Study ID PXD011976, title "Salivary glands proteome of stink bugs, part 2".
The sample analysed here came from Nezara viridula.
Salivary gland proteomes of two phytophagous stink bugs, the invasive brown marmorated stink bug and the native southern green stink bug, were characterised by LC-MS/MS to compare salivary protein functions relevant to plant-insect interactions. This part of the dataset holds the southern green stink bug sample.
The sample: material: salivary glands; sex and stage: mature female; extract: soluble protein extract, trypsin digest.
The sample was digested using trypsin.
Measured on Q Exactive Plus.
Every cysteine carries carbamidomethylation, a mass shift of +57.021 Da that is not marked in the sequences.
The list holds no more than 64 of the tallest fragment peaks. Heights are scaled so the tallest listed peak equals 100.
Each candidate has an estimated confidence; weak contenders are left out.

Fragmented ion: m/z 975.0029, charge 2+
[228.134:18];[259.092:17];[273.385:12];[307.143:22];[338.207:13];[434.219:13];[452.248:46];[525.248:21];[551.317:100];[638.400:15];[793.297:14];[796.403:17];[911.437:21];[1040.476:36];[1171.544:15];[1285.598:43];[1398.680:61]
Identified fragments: 307.143 = y2 +CK, 525.248 = y4 +AF, 796.403 = y7 +GTL, 1171.544 = y10 +NNF, 1285.598 = y11 +N, 1398.680 = y12 +I, 338.207 = b3 +(-17.03)-QLL, 452.248 = b4 +N, 551.317 = b5 +V, 1040.476 = y9-17, 228.134 = int. LN
Hits: {"(-17.03)-QLLNVINNNFGTLAFCK": 0.99}
Modified residues: cyclisation to pyroglutamate on the N-terminus | Intensity explained: 81% | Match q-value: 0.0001 | From protein: Methionine aminopeptidase 2 (NEZAVI_LOCUS5968, A0A9P0MH79) | Organism: Nezara viridula | Precursor neutral mass: 1947.991 Da | Stretches of unproven order: Q1-L3, N8-F10, G11-L13, A14-F15, C16-K17